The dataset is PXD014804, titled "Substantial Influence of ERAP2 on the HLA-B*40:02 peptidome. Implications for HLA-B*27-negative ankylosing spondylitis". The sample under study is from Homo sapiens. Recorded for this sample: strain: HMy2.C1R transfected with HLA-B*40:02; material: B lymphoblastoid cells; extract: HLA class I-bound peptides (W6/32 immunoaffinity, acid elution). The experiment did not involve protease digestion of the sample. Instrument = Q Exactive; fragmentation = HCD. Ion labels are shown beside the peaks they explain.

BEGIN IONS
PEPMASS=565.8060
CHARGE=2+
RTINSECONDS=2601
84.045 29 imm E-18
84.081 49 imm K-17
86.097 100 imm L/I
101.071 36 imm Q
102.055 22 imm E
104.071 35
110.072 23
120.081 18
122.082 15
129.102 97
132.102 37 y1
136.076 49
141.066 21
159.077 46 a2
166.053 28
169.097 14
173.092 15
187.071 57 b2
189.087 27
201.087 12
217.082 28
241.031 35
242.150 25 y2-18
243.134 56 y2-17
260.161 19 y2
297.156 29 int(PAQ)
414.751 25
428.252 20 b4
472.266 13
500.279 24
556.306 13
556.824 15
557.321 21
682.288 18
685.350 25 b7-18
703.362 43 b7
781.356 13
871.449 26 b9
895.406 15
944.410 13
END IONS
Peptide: GELKSSTPAQL
Posterior probability: 0.99
Other contenders: none in contention
Mods: none | Monoisotopic mass: 1129.5979 Da | Precursor error: -0.4 ppm | Backbone bonds with an ion: 5 of 10 | Protein: Host cell factor 1 (HCFC1, P51610) | Residues: 1936-1946 | Protein's organism: Homo sapiens | Residues the ladder does not order: G1-E2, L3-K4, S5-T7, P8-A9